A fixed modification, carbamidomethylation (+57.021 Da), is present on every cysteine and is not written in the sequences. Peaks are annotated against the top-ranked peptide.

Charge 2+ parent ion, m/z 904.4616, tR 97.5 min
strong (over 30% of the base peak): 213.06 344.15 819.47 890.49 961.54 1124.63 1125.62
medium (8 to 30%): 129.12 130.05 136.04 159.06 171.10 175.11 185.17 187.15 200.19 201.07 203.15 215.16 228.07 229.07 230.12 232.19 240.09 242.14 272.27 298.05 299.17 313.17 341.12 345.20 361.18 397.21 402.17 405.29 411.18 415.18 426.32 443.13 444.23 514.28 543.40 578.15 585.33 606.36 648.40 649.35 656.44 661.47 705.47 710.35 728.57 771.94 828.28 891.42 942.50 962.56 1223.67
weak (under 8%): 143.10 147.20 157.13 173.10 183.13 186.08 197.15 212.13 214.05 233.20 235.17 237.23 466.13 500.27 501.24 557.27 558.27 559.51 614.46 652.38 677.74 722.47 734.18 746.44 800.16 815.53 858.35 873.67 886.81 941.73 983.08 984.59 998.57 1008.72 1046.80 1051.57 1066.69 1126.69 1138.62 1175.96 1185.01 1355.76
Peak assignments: y1+ +R = 175.11, y2+ +G = 232.19, y6+ = 648.40, y7+ +G = 705.47, y8+ +N = 819.47, y9+ +A = 890.49, y10+ +A = 961.54, y11+ +Y = 1124.63, y12+ +V = 1223.67, b2+ +AG = 129.12, b3+ +L = 242.14, b6+ +PDM = 585.33, y1-H2O+ = 157.13, y2-NH3+ = 215.16, y3-H2O+ = 313.17, a6+ = 557.27, a7+ = 656.44, y4-H2O+ or a5+ = 426.32, imm. Y = 136.04, y9+ M+1 = 891.42, y10+ M+1 = 962.56, y11+ M+1 = 1125.62
Peptide: AGLPDMVYAANGGFIVGR
Probability: 99%
Close rivals: none
Modified residues: none
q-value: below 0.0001
Order not fixed by the main ion series: A1-G2, P4-M6, G13-V16

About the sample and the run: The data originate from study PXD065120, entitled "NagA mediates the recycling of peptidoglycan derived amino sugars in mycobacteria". Sample species: Mycolicibacterium smegmatis. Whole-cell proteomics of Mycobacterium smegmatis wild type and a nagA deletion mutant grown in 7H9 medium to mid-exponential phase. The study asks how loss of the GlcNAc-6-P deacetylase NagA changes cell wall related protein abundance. Experimental condition: material: whole cells; medium: Middlebrook 7H9; time: mid-exponential phase (OD600 0.8); genotype: wild type. The digest was prepared with trypsin. The peptides were measured on Orbitrap Fusion. Fragments were measured at unit resolution, so match them within 0.5 m/z.